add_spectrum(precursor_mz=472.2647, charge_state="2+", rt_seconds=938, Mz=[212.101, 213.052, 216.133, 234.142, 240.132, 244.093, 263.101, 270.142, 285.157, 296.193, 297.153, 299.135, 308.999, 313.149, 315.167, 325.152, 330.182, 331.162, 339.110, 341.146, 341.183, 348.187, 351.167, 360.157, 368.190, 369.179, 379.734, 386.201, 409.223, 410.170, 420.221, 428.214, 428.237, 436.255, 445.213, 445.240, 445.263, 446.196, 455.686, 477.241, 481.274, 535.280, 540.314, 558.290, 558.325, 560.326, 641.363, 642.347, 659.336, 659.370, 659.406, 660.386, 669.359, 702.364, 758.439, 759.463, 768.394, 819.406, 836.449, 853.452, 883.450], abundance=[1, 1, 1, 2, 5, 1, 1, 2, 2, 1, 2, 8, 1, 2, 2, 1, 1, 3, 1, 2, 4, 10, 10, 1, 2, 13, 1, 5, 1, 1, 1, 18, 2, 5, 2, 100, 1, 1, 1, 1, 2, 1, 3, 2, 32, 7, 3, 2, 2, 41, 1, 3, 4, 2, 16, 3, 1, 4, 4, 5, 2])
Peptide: ANVTIPNSK, 99%
Modified residues: none
Molecular formula: C40H70N12O14
Precursor mass error: +1.5 ppm
Matched intensity: 75%
Bond coverage: 6 of 8
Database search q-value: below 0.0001
From protein: Uncharacterized protein (BruAb1_1666, Q57BJ9)
Position in protein: 333-341
Organism: Brucella abortus
Observed mass: 942.515 Da
Annotation: internal PN at 212.101, y2-H2O at 216.133, y2 at 234.142, b3 at 285.157, internal NVT-H2O at 297.153, internal PNS at 299.135, internal NVT at 315.167, y3-NH3 at 331.162, y3 at 348.187, b4-H2O at 368.190, b4-NH3 at 369.179, b4 at 386.201, y4-NH3 at 428.214, y8-NH3^2 at 428.237, y4 at 445.240, b5-H2O at 481.274, y5-H2O at 540.314, y5 at 558.325, y6-H2O at 641.363, y6-NH3 at 642.347, y6 at 659.370, y7 at 758.439

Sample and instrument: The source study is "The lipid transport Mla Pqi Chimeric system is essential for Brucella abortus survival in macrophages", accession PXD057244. Origin (species): Brucella abortus. Cells lysed with DDM buffer and sonicated; avidin blocking; MpcA-StrepTag affinity purification on MagStrep XT beads; FASP tryptic digestion; LC-MS/MS on a timsTOF Pro. Recorded for this sample: material: cell lysate; extract: Strep-tag affinity pull-down of MpcA (MagStrep XT beads). Digested with trypsin. Mass spectrometer used: timsTOF Pro.